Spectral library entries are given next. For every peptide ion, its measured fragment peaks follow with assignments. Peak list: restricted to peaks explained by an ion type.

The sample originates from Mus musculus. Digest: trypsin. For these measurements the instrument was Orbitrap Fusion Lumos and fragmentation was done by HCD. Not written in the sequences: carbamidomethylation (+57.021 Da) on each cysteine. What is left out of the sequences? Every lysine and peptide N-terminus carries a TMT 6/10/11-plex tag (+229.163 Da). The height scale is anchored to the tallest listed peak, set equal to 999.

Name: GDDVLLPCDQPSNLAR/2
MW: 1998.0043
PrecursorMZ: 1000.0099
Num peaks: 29
175.119 161 y1
230.170 144 tag ion
287.192 44 b1
299.134 49 int. PSN
373.118 51 int. PCD
402.218 192 b2
501.176 94 int. PCDQ
517.245 970 b3
616.313 532 b4
640.341 74 y6-NH3
657.367 164 y6
701.402 206 a5
729.398 910 b5
767.415 121 y7-H2O
768.399 173 y7-NH3
785.426 858 y7
814.488 174 a6
842.481 737 b6
900.452 57 y8
991.002 74 prec-H2O 2+
1060.484 45 y9
1140.508 95 y10-NH3
1157.536 999 y10
1214.591 164 b9
1270.620 288 y11
1342.649 104 b10
1383.703 242 y12
1482.771 368 y13
1597.798 139 y14
Chance of being right: 0.99

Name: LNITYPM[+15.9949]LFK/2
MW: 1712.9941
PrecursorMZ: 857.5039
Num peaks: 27
120.081 80 imm F
136.075 58 imm Y
230.170 999 tag ion
245.095 59 int. PM[+15.9949]
315.259 206 a1
343.254 322 b1
376.276 452 y1
429.302 89 a2
457.297 489 b2
523.344 227 y2
542.386 259 a3
570.381 310 b3
636.427 144 y3
643.434 64 a4
653.418 174 b4-H2O
671.429 499 b4
719.467 48 y4-CH4SO
806.497 286 a5
816.517 765 y5-CH4SO
825.505 877 prec-CH4SO 2+
834.492 371 b5
880.516 106 y5
979.581 236 y6-CH4SO
1014.582 73 b7-CH4SO
1080.628 177 y7-CH4SO
1127.666 82 b8-CH4SO
1307.754 115 y9-CH4SO
Chance of being right: 0.99

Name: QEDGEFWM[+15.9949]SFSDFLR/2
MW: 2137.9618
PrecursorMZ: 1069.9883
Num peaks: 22
120.081 420 imm F
159.092 236 imm W
175.119 612 y1
230.170 850 tag ion
330.234 307 a1
358.229 395 b1
435.271 999 y3
487.272 244 b2
602.298 745 b3
659.320 167 b4
760.368 329 a5
784.397 197 y6
788.363 502 b5
871.430 189 y7
907.438 194 a6
908.439 223 a6 isotope
935.430 676 b6
1093.516 377 a7
1121.510 217 b7
1122.511 266 b7 isotope
1287.614 195 y10-CH4SO
1473.679 388 y12-CH4SO
Chance of being right: 0.99

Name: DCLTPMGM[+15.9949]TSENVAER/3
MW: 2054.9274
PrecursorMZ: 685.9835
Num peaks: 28
175.119 176 y1
201.105 118 int. PM-CO
229.100 56 int. PM
230.170 78 tag ion
286.122 152 int. PMG
345.197 142 b1
375.198 137 y3
474.267 66 y4
477.233 112 a2
505.228 589 b2
588.310 208 y5
590.317 289 a3
618.312 537 b3
691.364 191 a4
701.349 538 b4-H2O
717.352 206 y6
719.359 999 b4
804.385 500 y7
887.421 63 y8-H2O
905.432 493 y8
919.456 85 a6
947.452 140 b6
988.469 133 y9-CH4SO
1004.474 177 b7
1045.491 551 y10-CH4SO
1109.489 151 y10
1176.531 179 y11-CH4SO
1273.583 235 y12-CH4SO
Chance of being right: 0.99

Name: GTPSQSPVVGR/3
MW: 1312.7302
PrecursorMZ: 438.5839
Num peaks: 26
158.092 73 y1-NH3
169.133 203 int. PV-CO
175.119 163 y1
185.092 44 int. PS
197.128 117 int. PV
215.113 92 y2-NH3
230.170 204 tag ion
232.140 116 y2
264.168 80 y5 2+
284.160 67 int. SPV
287.191 113 b1
314.182 82 y3-NH3
331.208 245 y3
360.244 178 a2
370.228 48 b2-H2O
388.239 999 b2
430.277 192 y4
510.302 42 y5-NH3
527.330 504 y5
544.328 130 a4
554.313 310 b4-H2O
572.324 238 b4
614.361 195 y6
672.388 77 a5
700.383 109 b5
725.396 49 y7-NH3
Chance of being right: 0.99

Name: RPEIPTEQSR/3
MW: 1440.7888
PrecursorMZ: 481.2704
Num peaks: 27
158.092 84 y1-NH3
175.119 152 y1
193.639 53 b1 2+
227.102 63 int. PE
306.687 621 b3 2+
359.180 116 y6 2+
363.229 87 b4 2+
390.209 135 y3
411.755 57 b5 2+
453.274 74 b6-H2O 2+
462.279 126 b6 2+
475.267 109 prec-H2O 3+
519.252 151 y4
526.800 258 b7 2+
590.830 137 b8 2+
595.340 596 b3-NH3
612.366 155 b3
620.299 372 y5
697.455 54 a4
699.341 94 y6-H2O
700.326 69 y6-NH3
708.423 175 b4-NH3
717.352 999 y6
725.450 89 b4
830.436 132 y7
1052.592 54 b7
1056.530 199 y9
Chance of being right: 0.99